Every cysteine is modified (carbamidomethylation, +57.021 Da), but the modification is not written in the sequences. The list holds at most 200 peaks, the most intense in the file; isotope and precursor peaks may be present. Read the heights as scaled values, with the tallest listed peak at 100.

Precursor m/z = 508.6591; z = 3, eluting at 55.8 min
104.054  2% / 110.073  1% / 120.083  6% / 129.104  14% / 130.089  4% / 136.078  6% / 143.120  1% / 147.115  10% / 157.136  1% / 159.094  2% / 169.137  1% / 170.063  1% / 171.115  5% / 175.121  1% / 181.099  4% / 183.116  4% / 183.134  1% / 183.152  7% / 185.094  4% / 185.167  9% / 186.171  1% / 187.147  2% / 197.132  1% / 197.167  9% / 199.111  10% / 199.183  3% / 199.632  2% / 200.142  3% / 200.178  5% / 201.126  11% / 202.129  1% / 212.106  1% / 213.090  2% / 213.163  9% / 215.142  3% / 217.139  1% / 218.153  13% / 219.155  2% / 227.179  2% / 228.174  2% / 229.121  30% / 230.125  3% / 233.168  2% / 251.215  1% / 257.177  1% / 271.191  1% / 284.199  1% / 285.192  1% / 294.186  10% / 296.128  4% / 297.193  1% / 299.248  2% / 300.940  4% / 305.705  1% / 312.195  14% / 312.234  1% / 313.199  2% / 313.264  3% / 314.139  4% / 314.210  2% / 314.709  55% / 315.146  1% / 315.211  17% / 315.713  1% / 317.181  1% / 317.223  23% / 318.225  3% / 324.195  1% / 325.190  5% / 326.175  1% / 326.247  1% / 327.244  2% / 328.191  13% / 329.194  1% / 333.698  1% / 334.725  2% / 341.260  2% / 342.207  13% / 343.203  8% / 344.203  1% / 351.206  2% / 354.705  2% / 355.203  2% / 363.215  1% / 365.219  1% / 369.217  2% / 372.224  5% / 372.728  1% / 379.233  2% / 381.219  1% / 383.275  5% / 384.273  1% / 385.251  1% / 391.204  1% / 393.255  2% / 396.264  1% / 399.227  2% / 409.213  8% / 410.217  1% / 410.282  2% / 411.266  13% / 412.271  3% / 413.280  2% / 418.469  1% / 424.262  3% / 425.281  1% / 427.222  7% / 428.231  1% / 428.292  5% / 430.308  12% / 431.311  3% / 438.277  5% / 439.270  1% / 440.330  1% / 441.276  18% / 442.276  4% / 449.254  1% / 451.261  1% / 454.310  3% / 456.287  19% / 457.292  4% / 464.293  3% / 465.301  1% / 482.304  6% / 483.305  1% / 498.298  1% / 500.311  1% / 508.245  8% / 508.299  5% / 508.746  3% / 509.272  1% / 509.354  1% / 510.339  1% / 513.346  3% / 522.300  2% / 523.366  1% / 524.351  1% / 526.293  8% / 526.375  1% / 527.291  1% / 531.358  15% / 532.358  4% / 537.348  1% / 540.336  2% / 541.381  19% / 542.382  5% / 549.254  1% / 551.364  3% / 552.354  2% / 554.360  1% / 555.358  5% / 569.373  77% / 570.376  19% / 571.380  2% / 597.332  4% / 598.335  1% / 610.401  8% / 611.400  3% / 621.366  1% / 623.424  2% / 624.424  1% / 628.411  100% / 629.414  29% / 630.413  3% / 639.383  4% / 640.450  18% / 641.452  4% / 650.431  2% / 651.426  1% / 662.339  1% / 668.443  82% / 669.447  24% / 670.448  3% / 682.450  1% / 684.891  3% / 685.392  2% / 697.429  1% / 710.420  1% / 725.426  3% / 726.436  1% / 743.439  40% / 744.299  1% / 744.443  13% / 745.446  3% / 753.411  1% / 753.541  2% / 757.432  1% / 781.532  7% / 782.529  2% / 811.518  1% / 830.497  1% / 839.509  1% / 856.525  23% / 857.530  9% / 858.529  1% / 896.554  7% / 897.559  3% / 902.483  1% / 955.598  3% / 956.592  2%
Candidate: KVDLLVLDPTIVAK 0.99
PTMs: none; Elemental formula: C71H126N16O20; Theoretical neutral mass: 1522.9334 Da; Precursor mass error: +14.4 ppm; Matched intensity: 83%; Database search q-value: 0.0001; Neutral mass: 1522.955 Da
Peak labels: 628.411 (y6) | 668.443 (b6) | 569.373 (b5) | 314.709 (y6++) | 743.439 (y7) | 229.121 (int(DL)) | 629.414 (y6 iso1) | 669.447 (b6 iso1) | 856.525 (y8) | 317.223 (y3) | 456.287 (b4) | 570.376 (b5 iso1) | 541.381 (a5) | 640.450 (a6) | 441.276 (int(VDLL)) | 315.211 (y6++ iso1) | 531.358 (y5) | 129.104 (y1-H2O) | 312.195 (int(PTI)) | 411.266 (int(PTIV)) | 218.153 (y2) | 744.443 (y7 iso1) | 328.191 (int(VDL)) | 342.207 (int(DLL)) | 430.308 (y4) | 201.126 (y2-NH3) | 199.111 (int(PT)) | 147.115 (y1) | 294.186 (int(PTI-H2O)) | 185.167 (int(LV-CO)) | 213.163 (int(LV)) | 857.530 (y8 iso1) | 343.203 (b3) | 610.401 (y6-H2O) | 896.554 (b8) | 427.222 (int(LDPT)) | 781.532 (b7) | 482.304 (int(PTIVA)) | 428.292 (a4) | 200.178 (a2) | 171.115 (int(VA)) | 438.277 (b4-H2O) | 325.190 (b3-H2O) | 542.382 (a5 iso1) | 372.224 (y7++) | 641.452 (a6 iso1) | 314.139 (int(DPT)) | 457.292 (b4 iso1) | 181.099 (int(PT-H2O)) | 185.094 (int(DP-CO)) | 296.128 (int(DPT-H2O)) | 442.276 (int(VDLL) iso1) | 130.089 (y1-NH3) | 532.358 (y5 iso1) | 551.364 (b5-H2O) | 955.598 (y9) | 630.413 (y6 iso2) | 725.426 (y7-H2O) | 897.559 (b8 iso1) | 670.448 (b6 iso2) | 412.271 (int(PTIV) iso1) | 199.183 (int(LL-CO)) | 513.346 (y5-H2O) | 200.142 (y2-H2O) | 611.400 (y6-H2O iso1) | 230.125 (int(DL) iso1) | 745.446 (y7 iso2) | 215.142 (int(TI)) | 318.225 (y3 iso1) | 431.311 (y4 iso1) | 213.090 (int(DP)) | 650.431 (b6-H2O) | 782.529 (b7 iso1) | 228.174 (b2) | 334.725 (b6++) | 227.179 (int(LL)) | 571.380 (b5 iso2) | 187.147 (int(TI-CO)) | 314.210 (int(TIV)) | 413.280 (y4-NH3) | 219.155 (y2 iso1) | 313.199 (int(PTI) iso1) | 363.215 (y7-H2O++) | 284.199 (int(IVA)) | 197.132 (int(TI-H2O)) | 305.705 (y6-H2O++) | 858.529 (y8 iso2) | 143.120 (int(VA-CO)) | 257.177 (y5-H2O++) | 329.194 (int(VDL) iso1) | 186.171 (int(LV-CO) iso1) | 385.251 (int(TIVA)) | 326.247 (int(LLV)) | 483.305 (int(PTIVA) iso1) | 372.728 (y7++ iso1) | 315.713 (y6++ iso2) | 202.129 (y2-NH3 iso1) | 326.175 (b3-NH3) | 285.192 (b5++)

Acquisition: Experimental condition: material: bacterial cells; medium: meat simulation medium; time: exponential growth phase. Protease for the digest: trypsin. The peptide ions were fragmented by HCD; the mass spectrometer was Q Exactive HF-X.